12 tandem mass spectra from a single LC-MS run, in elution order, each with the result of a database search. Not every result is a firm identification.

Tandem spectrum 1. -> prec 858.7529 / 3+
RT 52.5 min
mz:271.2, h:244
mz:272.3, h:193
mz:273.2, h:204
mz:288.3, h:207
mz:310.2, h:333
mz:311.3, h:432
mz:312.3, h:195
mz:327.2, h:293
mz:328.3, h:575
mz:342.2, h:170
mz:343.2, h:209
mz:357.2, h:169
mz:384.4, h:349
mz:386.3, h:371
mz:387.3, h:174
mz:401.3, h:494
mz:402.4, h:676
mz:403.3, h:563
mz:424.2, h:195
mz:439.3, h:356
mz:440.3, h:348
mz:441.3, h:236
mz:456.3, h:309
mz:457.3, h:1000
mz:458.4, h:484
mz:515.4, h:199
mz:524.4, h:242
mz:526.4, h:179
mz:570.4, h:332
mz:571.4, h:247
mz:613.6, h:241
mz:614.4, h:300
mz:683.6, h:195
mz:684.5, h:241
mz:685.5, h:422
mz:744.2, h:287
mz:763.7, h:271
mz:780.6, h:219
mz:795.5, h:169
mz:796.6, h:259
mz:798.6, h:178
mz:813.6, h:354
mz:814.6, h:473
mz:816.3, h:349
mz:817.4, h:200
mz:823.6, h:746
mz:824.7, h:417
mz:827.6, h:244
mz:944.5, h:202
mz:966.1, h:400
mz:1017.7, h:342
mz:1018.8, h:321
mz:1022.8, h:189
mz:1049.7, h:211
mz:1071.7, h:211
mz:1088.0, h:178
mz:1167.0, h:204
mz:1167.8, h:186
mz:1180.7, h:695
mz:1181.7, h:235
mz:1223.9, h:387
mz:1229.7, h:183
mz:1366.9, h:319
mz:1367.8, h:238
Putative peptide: KNC[Carbamidomethyl]ELFEKHGEYGFQNALIVR plus a sodium ion in place of a proton (+21.982 Da), site not determined (fairly confident, 90%)
Peak annotations:
* 386.3 = b3-NH3+
* 526.4 = a4+
* 685.5 = y6+
* 796.6 = y7-NH3+
* 813.6 = y7+
* 814.6 = b6+
* 816.3 = y20+++ or y14++
* 1017.7 = y9+
* 1071.7 = b8+
* 1167.0 = y19++
* 1180.7 = y10+
* 1181.7 = y10+ isotope
* 1223.9 = y20++
* 1366.9 = y12+
* 1367.8 = y12+ isotope

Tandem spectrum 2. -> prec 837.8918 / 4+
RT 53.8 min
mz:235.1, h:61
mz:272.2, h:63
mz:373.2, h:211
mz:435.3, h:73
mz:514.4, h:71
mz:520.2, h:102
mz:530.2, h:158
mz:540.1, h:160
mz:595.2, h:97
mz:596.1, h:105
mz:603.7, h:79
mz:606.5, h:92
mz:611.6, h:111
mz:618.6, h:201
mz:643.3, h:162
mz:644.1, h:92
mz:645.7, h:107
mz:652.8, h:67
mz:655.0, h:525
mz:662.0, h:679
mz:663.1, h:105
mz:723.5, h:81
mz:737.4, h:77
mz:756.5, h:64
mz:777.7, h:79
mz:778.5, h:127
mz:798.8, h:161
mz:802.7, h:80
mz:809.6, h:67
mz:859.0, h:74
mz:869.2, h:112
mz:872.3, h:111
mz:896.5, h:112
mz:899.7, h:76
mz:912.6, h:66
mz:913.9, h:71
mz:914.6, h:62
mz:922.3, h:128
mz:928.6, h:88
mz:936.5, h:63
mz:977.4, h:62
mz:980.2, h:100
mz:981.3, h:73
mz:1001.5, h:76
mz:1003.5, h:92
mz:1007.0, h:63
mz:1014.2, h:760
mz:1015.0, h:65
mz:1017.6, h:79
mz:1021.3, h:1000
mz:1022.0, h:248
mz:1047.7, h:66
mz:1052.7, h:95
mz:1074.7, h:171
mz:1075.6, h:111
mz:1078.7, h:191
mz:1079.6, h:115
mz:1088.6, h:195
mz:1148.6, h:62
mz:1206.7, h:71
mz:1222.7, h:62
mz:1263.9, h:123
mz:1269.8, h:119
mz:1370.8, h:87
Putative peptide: EC[Carbamidomethyl]EEIIRNGGETSEM[Oxidation]YLIQPEDSSKPYR isolated at M+2 (fairly confident, 85%)
Share of listed intensity explained: 25% | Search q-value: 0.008
Peak annotations:
* 272.2 = b2-H2O+
* 435.3 = y3+
* 520.2 = a4+
* 530.2 = b4-H2O+
* 540.1 = y9++
* 603.7 = y10++
* 643.3 = b5-H2O+
* 737.4 = y6+
* 872.3 = y14++
* 936.5 = y15++
* 980.2 = y16++
* 1014.2 = b17++ or y26-H2O+++
* 1078.7 = y9+
* 1079.6 = y9+ isotope
* 1206.7 = y10+

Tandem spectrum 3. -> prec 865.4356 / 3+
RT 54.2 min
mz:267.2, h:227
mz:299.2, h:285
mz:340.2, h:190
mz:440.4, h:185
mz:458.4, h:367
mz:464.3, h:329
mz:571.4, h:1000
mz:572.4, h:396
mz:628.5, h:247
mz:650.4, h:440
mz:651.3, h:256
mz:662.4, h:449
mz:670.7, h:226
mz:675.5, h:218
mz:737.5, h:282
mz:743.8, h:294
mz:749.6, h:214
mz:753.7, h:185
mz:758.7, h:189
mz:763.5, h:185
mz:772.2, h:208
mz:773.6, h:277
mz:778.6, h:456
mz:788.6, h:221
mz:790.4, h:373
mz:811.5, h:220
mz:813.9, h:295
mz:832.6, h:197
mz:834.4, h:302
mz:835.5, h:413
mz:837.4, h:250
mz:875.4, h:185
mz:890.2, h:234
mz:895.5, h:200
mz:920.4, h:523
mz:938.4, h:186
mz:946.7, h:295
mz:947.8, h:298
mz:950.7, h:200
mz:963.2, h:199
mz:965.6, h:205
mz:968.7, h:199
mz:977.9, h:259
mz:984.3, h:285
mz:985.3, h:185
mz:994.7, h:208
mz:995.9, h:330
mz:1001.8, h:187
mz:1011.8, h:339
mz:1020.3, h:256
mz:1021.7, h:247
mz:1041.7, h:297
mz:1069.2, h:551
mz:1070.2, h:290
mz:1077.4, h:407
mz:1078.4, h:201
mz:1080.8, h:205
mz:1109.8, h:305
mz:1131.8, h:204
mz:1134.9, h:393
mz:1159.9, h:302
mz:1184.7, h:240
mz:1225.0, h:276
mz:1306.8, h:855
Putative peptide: no confident match

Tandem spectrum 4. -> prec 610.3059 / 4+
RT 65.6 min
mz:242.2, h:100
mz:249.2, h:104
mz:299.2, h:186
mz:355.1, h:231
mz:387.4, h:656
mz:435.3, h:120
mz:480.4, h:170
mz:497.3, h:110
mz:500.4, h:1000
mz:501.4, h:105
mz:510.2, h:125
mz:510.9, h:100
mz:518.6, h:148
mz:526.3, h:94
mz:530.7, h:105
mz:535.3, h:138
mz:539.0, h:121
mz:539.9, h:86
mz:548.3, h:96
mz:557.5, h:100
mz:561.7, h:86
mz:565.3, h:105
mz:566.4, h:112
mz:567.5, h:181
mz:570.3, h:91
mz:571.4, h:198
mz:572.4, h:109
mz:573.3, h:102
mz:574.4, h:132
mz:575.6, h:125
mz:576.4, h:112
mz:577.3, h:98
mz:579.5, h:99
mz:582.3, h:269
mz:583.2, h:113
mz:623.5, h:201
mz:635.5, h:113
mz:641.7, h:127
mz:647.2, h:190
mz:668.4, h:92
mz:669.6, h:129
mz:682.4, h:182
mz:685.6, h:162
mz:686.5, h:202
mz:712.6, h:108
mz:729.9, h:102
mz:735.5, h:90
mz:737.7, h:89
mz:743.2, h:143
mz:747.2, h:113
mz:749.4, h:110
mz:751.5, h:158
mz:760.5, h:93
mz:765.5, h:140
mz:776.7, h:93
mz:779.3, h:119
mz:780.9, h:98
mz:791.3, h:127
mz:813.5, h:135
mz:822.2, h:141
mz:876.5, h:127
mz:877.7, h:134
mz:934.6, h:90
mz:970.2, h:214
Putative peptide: NC[Carbamidomethyl]ELFE[Methyl]KHGEYGFQNALIVR (doubtful, 15%) / NC[Carbamidomethyl]ELFEK[Methyl]HGEYGFQNALIVR (doubtful, 10%) / NC[Carbamidomethyl]ELFEKHGE[Methyl]YGFQNALIVR (doubtful, 5%)
The doubt is over which residue is modified.
Peak annotations for the first candidate:
* 387.4 = y3+
* 500.4 = y4+
* 501.4 = y4+ isotope
* 565.3 = b9++
* 571.4 = y5+
* 685.6 = y6+
* 813.5 = y7+
* 877.7 = b14++
* 934.6 = b15++
* 970.2 = b16++

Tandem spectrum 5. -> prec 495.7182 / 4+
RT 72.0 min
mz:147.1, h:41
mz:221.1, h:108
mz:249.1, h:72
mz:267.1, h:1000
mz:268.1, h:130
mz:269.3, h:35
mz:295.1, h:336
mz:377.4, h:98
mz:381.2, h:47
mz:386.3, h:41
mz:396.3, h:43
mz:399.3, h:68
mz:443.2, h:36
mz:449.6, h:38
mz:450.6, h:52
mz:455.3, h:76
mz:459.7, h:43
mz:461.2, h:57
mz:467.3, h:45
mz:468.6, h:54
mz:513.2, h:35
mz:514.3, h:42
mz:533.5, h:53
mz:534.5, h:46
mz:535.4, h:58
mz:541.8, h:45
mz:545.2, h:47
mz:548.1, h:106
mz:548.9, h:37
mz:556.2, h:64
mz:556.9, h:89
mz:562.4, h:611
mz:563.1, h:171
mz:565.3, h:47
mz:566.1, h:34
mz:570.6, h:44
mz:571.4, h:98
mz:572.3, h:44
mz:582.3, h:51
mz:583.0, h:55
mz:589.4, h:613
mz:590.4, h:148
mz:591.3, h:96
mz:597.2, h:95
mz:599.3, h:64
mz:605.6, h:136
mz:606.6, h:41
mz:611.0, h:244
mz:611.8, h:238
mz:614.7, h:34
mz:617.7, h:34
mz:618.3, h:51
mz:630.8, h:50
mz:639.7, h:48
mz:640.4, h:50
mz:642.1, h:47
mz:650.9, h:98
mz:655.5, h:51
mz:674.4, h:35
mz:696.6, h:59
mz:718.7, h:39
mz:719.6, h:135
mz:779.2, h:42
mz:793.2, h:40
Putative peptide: FFTFHADIC[Carbamidomethyl]TLPDTEK and a calcium ion in place of two protons (+37.947 Da), position not fixed by the fragments (fairly confident, 90%)
Peak annotations:
* 147.1 = y1+
* 267.1 = a2+
* 295.1 = b2+
* 377.4 = y3+
* 396.3 = b3+
* 571.4 = y5-H2O+
* 589.4 = y5+
* 590.4 = y5+ isotope
* 650.9 = y11++
* 719.6 = y12++

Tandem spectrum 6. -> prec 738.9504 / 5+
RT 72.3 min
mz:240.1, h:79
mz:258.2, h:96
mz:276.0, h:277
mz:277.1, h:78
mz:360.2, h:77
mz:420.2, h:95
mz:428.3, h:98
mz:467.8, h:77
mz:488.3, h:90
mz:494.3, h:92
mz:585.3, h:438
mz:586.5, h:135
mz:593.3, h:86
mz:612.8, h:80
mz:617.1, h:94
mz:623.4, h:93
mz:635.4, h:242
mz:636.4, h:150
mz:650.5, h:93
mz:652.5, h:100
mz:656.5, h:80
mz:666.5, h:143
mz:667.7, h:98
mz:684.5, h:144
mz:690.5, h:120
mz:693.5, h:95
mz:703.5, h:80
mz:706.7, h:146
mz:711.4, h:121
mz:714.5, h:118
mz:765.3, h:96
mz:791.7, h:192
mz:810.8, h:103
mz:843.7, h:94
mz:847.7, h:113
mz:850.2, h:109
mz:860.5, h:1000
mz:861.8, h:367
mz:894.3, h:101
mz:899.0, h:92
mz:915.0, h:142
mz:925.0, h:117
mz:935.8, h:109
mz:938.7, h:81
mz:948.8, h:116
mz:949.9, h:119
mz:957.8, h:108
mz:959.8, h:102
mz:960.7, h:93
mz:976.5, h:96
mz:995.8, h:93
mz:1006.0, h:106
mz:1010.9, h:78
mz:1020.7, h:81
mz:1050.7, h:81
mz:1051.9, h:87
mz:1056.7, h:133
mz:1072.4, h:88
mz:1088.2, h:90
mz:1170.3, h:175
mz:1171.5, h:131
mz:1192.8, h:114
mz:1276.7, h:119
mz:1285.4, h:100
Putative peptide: C[Propionamide]C[Carbamidomethyl]TESLVNRRPC[Carbamidomethyl]FSDLTLDETYVPKPFDEK (doubtful, 35%)
Peak annotations:
* 258.2 = y2-H2O+
* 276.0 = y2+
* 612.8 = y10++
* 635.4 = y5+
* 652.5 = b5+
* 765.3 = b6+
* 860.5 = y7+
* 959.8 = y8+
* 976.5 = y24+++
* 1072.4 = y18++
* 1170.3 = b19++
* 1285.4 = b21++

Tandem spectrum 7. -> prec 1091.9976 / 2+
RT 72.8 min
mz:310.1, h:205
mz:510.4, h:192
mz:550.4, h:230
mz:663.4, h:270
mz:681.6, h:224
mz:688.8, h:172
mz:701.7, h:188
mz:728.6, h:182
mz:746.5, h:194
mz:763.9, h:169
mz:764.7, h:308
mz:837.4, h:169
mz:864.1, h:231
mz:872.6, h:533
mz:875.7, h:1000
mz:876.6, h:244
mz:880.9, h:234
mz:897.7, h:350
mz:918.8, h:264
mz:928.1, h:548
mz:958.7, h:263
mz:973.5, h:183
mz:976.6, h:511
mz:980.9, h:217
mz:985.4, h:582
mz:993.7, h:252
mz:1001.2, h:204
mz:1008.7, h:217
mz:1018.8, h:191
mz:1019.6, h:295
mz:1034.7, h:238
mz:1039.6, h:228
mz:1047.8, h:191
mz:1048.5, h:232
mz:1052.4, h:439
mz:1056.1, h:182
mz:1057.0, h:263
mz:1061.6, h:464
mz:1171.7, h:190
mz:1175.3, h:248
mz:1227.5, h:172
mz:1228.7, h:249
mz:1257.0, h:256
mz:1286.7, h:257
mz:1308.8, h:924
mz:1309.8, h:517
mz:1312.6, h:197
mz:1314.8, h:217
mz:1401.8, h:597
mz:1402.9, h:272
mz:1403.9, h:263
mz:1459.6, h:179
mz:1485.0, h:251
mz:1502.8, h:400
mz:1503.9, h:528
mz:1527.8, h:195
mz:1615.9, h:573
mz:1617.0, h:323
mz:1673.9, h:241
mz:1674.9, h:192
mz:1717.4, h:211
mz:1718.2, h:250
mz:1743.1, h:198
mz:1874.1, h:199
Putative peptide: VDDHTLTSSNTDFAFSLYK with a sodium ion in place of a proton (+21.982 Da) (unlocalised) (fairly confident, 90%)
Peak annotations:
* 510.4 = y4+
* 550.4 = b5-H2O+
* 663.4 = b6-H2O+
* 701.7 = y12++
* 728.6 = y6+
* 875.7 = y7+
* 876.6 = y7+ isotope
* 985.4 = y17++
* 1171.7 = b11+
* 1308.8 = b12+
* 1309.8 = b12+ isotope
* 1314.8 = y11+
* 1401.8 = y12+
* 1402.9 = y12+ isotope
* 1502.8 = y13+
* 1615.9 = y14+
* 1617.0 = y14+ isotope
* 1673.9 = b15+
* 1674.9 = b15+ isotope

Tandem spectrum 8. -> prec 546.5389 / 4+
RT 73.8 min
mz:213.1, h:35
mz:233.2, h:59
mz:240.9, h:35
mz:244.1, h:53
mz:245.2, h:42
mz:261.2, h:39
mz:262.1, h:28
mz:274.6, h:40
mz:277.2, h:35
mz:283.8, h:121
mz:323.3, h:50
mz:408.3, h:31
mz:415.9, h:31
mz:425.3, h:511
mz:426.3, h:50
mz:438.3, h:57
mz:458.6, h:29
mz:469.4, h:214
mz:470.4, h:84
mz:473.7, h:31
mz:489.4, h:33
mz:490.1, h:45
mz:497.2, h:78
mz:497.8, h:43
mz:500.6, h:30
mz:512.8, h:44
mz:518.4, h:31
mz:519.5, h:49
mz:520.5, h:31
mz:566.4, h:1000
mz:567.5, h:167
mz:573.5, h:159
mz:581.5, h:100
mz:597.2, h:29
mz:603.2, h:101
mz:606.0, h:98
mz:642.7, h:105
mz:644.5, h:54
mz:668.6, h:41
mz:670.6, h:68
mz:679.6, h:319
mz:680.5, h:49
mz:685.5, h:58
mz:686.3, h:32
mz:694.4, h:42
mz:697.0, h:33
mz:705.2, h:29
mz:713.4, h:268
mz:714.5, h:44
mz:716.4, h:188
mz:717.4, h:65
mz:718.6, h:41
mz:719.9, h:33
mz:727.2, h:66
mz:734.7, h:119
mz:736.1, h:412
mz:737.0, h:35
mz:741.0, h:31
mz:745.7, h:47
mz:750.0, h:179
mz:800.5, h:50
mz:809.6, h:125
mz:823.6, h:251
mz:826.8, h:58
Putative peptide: C[Carbamidomethyl]PPPELPGGPSVFIFPPKPK with a sodium ion in place of a proton (+21.982 Da); the site is not settled (fairly confident, 90%)
Peak annotations:
* 283.8 = y5++
* 469.4 = y4+
* 470.4 = y4+ isotope
* 566.4 = y5+
* 567.5 = y5+ isotope
* 603.2 = b5+
* 606.0 = b12++
* 642.7 = y18+++
* 679.6 = b13++
* 713.4 = y6+
* 714.5 = y6+ isotope
* 716.4 = b6+
* 717.4 = b6+ isotope
* 734.7 = y14++
* 736.1 = b14++
* 809.6 = b15++ or y7-NH3+

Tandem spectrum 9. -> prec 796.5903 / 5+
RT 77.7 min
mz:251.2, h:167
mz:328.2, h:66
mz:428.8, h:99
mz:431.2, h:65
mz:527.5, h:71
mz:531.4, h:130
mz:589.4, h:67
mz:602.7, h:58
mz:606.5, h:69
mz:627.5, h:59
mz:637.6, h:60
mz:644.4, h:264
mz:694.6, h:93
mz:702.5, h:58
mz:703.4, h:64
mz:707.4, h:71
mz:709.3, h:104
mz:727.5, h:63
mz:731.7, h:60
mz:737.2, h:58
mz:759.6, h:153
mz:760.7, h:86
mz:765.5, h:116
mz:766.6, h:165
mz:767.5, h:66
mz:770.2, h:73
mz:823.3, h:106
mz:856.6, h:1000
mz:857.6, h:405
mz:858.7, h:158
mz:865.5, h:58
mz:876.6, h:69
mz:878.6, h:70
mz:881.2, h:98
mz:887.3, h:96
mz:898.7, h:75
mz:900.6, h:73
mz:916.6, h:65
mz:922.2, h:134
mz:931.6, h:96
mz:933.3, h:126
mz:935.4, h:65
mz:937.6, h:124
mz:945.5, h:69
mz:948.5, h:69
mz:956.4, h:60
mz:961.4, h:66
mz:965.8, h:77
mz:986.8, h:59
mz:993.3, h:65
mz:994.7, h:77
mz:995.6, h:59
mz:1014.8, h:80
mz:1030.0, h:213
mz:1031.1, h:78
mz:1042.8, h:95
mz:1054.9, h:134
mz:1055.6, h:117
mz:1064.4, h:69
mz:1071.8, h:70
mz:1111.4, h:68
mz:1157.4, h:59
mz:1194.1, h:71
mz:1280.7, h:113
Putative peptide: unknown

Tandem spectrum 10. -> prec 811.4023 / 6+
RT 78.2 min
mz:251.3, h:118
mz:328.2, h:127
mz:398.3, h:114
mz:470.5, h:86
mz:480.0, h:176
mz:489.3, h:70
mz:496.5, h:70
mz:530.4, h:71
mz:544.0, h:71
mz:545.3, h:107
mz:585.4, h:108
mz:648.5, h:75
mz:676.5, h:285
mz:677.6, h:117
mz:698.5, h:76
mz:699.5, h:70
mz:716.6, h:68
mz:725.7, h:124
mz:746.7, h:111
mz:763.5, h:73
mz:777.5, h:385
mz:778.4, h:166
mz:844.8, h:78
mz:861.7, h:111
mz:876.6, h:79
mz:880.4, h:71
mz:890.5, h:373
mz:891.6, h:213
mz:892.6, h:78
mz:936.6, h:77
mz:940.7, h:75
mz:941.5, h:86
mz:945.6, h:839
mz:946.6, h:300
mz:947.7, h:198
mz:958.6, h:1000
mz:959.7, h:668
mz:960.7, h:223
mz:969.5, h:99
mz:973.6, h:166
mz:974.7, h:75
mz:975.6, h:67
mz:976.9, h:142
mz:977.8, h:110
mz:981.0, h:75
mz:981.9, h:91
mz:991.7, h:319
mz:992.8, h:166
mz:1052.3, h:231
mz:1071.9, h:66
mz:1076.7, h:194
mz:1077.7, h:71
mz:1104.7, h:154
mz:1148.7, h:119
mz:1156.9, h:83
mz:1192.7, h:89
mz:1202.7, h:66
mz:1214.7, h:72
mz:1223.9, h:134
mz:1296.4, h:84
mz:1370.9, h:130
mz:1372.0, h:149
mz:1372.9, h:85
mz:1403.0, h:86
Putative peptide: no peptide assigned

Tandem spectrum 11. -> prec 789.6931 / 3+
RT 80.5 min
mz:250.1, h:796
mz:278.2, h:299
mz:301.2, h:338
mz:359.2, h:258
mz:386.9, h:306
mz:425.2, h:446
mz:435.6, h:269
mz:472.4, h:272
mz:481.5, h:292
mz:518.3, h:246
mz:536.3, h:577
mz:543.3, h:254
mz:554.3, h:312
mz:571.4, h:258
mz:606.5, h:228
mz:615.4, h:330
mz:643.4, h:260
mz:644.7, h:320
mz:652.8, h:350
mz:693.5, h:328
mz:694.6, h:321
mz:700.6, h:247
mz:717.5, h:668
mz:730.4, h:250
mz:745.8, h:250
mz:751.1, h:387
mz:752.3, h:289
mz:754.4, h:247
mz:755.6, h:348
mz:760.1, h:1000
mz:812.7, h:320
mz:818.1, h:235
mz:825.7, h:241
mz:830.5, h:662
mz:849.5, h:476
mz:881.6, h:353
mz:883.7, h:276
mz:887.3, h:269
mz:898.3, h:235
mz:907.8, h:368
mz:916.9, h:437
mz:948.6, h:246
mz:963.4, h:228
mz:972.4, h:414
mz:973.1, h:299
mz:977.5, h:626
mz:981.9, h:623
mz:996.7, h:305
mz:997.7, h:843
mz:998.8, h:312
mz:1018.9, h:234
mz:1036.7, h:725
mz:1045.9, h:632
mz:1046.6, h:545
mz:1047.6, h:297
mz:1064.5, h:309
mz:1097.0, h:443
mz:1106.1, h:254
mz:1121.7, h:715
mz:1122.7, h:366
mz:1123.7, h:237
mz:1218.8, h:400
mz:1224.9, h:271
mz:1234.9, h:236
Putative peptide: NYQEAKDVFLGSFLYEYSR + a calcium ion in place of two protons (+37.947 Da) (site open) (fairly confident, 90%)
Peak annotations:
* 250.1 = a2+
* 278.2 = b2+
* 425.2 = y3+
* 518.3 = b4-NH3+
* 554.3 = y4+
* 606.5 = b5+
* 643.4 = b11-H2O++
* 652.8 = b11++
* 717.5 = y5+
* 830.5 = y6+
* 881.6 = y14++
* 887.3 = b7+
* 907.8 = b15++
* 916.9 = y15++
* 977.5 = y7+
* 981.9 = y16++
* 1045.9 = y17++
* 1064.5 = y8+
* 1097.0 = b18++
* 1121.7 = y9+
* 1122.7 = y9+ isotope
* 1234.9 = y10+

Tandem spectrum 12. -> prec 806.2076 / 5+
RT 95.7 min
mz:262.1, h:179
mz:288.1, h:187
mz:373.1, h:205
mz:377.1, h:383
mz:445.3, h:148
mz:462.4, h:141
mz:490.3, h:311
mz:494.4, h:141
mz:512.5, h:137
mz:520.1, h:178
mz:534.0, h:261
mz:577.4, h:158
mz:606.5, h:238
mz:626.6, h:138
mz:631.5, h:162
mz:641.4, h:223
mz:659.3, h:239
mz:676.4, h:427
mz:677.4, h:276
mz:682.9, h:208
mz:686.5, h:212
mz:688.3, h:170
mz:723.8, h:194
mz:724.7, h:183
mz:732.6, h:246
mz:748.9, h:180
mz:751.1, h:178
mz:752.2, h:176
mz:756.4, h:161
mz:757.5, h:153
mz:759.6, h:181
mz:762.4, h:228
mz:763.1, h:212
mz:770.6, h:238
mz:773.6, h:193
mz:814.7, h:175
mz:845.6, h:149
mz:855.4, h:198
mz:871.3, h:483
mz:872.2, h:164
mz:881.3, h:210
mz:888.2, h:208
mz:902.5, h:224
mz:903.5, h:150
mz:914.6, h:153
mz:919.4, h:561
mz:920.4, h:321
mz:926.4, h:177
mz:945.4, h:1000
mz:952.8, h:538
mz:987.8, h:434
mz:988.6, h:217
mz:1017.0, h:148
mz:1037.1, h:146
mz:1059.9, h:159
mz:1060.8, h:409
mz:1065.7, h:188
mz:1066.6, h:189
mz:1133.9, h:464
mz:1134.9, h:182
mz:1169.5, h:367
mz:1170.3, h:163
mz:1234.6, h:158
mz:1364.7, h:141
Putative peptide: FNDLGEENFQGLVLIAFSQYLQQ[Deamidated]C[Carbamidomethyl]PFDEHVKLVK (tentative, 45%) / FNDLGEENFQGLVLIAFSQYLQQC[Carbamidomethyl]PFDEHVKLVK isolated at M+1 (doubtful, 20%) / FNDLGEENFQGLVLIAFSQYLQ[Deamidated]QC[Carbamidomethyl]PFDEHVKLVK (doubtful, 20%) / FNDLGEENFQGLVLIAFSQ[Deamidated]YLQQC[Carbamidomethyl]PFDEHVKLVK (doubtful, 5%)
Peak annotations for the first candidate:
* 262.1 = b2+
* 377.1 = b3+
* 490.3 = b4+
* 606.5 = y10++
* 659.3 = b6-NH3+
* 676.4 = b6+
* 686.5 = y11++
* 919.4 = b8+
* 920.4 = b8+ isotope
* 926.4 = y23+++
* 945.4 = y24+++
* 1037.1 = y26+++
* 1060.8 = y17++
* 1066.6 = b9+
* 1133.9 = y18++
* 1169.5 = y19++
* 1234.6 = b11-NH3+
* 1364.7 = b12+

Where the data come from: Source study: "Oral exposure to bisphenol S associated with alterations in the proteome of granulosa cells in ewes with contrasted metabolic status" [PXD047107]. The analysed material came from Ovis aries. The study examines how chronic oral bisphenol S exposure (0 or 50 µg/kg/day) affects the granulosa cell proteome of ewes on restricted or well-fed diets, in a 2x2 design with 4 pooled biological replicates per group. The sample: strain: Ile-de-France; material: granulosa cells from preovulatory follicles; fraction: gel band 2. The enzyme used for digestion was trypsin. MS/MS acquired on LTQ Orbitrap Velos. MS2 resolution: low (0.5 m/z tolerance).